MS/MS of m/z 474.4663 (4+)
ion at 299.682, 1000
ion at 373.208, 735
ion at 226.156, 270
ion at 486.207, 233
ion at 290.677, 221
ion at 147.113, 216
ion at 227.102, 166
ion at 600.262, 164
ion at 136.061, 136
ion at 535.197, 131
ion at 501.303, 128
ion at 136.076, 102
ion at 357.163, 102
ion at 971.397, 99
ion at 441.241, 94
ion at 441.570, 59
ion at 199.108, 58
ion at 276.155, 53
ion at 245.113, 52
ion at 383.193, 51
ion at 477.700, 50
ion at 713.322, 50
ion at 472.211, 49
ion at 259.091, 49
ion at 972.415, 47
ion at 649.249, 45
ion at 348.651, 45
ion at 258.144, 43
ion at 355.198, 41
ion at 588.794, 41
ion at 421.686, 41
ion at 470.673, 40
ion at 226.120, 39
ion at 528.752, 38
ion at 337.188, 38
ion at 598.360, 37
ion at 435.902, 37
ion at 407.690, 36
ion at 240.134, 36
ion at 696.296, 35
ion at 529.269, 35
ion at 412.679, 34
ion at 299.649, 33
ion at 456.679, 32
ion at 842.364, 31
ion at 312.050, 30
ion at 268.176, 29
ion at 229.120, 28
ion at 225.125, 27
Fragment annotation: 147.11 = y1 +K | 276.16 = y2 +E | 373.21 = y3 +P | 501.30 = y4 +K | 598.36 = y5 +P | 299.68 = y5(2+) | 529.27 = b4 | 470.67 = b7(2+) +S(ph)DE | 535.20 = b8(2+) +E | 649.25 = b10(2+) +ID | 258.14 = y2-18 | 355.20 = y3-18 | 290.68 = y5-18(2+) | 268.18 = b2-17 | 299.65 = b5-98(2+) | 713.32 = b6-98 | 357.16 = b6-98(2+) | 842.36 = b7-98 | 421.69 = b7-98(2+) | 971.40 = b8-98 | 486.21 = b8-98(2+) | 600.26 = b10-98(2+) | 199.11 = internal PE-28 | 226.16 = internal PK | 227.10 = internal PE | 229.12 = internal ID | 259.09 = internal EE
Call: KREDS(ph)DEEIDPKPEK (99%)
Modifications: phosphorylation on S5
Share of listed intensity explained: 79%
Backbone bonds with an ion: 8 of 14
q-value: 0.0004
From protein: Nuclear speckle splicing regulatory protein 1 homolog (ccdc-55, Q09252)
Location: 210-224
Protein's organism: Caenorhabditis elegans
Neutral mass: 1893.836 Da
Order not shown by the fragments: K1-D4, S5-E7, I9-D10

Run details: The origin of the sample is Caenorhabditis elegans. Conditions of this sample: material: whole animals, neuronal proteins labelled by TurboID; genotype: pkc-1(nj3) loss of function; pan-neuronal TurboID; time: young adult; extract: streptavidin-enriched proteins, phosphopeptides. Proteins were digested with trypsin. Instrument: Q Exactive HF (fragmentation by HCD).